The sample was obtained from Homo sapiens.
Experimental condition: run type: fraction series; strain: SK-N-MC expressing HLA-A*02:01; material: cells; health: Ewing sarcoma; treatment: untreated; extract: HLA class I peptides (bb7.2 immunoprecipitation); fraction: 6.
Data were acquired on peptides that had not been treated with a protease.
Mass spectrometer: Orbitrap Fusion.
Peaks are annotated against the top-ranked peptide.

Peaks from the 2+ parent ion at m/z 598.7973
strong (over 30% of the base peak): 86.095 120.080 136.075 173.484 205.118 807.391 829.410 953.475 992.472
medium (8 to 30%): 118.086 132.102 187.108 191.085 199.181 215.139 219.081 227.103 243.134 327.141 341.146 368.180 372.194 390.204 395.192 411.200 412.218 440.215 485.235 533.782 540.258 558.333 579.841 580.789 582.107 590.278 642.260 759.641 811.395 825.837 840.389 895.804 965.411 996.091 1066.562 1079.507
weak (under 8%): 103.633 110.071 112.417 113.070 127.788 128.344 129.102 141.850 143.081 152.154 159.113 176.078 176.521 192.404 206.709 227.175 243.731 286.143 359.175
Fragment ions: 118.086 [y1+ +V], 205.118 [y2+ +S], 368.180 [y3+ +Y], 807.391 [y7+], 243.134 [b2+ +EL], 390.204 [b3+ +F], 829.410 [b7+], 992.472 [b8+ +Y], 1079.507 [b9+ +S], 187.108 [y2-H2O+], 372.194 [b3-H2O+], 811.395 [b7-H2O+], 215.139 [a2+], 590.278 [precursor-NH3++], 227.103 [int PE], 341.146 [int PEN], 440.215 [int PENV], 86.095 [imm(L/I)], 120.080 [imm(F)], 136.075 [imm(Y)]
Candidates, best first:
  ELFPENVYSV (very strong, 99%)
Molecular formula: C56H81N11O18
Bond coverage: 5 of 9
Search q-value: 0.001